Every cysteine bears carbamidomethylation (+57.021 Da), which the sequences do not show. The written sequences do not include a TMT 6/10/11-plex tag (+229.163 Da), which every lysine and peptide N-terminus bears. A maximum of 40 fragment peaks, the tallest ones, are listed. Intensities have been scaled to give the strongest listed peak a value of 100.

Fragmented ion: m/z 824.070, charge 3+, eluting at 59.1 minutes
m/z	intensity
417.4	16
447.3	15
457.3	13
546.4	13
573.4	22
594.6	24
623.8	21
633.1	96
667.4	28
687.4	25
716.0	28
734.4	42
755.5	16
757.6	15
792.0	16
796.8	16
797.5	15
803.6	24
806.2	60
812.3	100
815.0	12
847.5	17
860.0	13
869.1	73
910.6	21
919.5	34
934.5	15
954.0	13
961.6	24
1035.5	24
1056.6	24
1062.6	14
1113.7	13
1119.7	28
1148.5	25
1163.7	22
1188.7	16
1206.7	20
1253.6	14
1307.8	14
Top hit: NISQDM(ox)TQTSGTNLTSEELR
Est. probability: 99%
Modifications: oxidation on M6 | Calculated monoisotopic mass: 2469.1856 Da | Intensity explained: 68% | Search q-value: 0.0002 | Protein: Ataxin-3 (ATXN3, P54252) | Neutral mass: 2469.188 Da
Interpreted peaks: 417.4 [y3], 457.3 [b2], 546.4 [y4], 633.1 [b9(2+)], 667.4 [b10-18(2+)], 734.4 [y6], 755.5 [b12(2+)], 803.6 [b13-18(2+)], 812.3 [b13(2+)], 847.5 [y7], 860.0 [b14-18(2+)], 869.1 [b14(2+)], 910.6 [b15-18(2+)], 919.5 [b15(2+)], 934.5 [b6], 954.0 [b16-18(2+)], 961.6 [y8], 1035.5 [b7], 1062.6 [y9], 1119.7 [y10], 1148.5 [b19(2+)], 1163.7 [b8], 1206.7 [y11], 1307.8 [y12]

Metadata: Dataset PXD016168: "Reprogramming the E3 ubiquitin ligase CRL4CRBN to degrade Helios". This one is from Homo sapiens. Sample details: run type: fraction series; strain: Jurkat; material: cells; health: T-cell acute lymphoblastic leukemia cell line; time: 4 hours; tmt channels: vehicle (DMSO) x3, ALV1 1 µM, ALV2 1 µM; fraction: 18. Enzyme used for proteolysis: trypsin. Spectra were recorded on Orbitrap Fusion Lumos using CID fragmentation. Low-resolution MS/MS; allow 0.5 m/z on fragment masses.